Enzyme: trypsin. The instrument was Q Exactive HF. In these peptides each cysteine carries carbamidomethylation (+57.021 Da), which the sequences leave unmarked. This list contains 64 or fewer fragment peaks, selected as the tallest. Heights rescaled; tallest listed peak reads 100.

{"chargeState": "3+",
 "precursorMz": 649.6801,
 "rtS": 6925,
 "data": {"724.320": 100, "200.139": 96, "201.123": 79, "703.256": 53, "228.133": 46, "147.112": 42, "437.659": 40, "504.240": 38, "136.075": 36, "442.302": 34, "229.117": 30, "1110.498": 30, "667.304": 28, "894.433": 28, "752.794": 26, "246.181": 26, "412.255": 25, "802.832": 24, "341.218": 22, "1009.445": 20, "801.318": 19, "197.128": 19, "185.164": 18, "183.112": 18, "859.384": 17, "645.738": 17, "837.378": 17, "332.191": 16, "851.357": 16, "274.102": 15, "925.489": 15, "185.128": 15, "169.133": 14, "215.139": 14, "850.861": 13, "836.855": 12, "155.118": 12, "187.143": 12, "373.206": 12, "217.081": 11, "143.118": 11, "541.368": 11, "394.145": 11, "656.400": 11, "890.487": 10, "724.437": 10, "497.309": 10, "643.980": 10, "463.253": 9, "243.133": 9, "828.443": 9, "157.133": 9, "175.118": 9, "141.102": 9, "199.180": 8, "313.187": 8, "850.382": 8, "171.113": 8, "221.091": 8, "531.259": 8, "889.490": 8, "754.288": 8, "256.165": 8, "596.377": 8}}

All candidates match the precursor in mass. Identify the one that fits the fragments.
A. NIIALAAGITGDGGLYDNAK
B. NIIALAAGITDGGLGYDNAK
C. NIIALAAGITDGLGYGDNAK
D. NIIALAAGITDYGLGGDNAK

C, which is NIIALAAGITDGLGYGDNAK.

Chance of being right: 0.99
Fragment annotation: 136.075: immonium Y; 143.118: internal GI-CO; 147.112: y1; 157.133: internal IA-CO; 171.113: internal GI; 185.128: internal IA; 187.143: internal IT-CO; 197.128: internal IT-H2O; 200.139: a2; 201.123: y2-NH3; 215.139: internal IT; 217.081: internal TD; 221.091: internal GY; 228.133: b2; 256.165: internal ALA; 274.102: internal TDG; 313.187: internal LAAG; 332.191: y3; 341.218: b3; 412.255: b4; 504.240: y5; 596.377: b6; 667.304: y6; 724.320: y7; 724.437: b8; 894.433: y9; 1009.445: y10; 1110.498: y11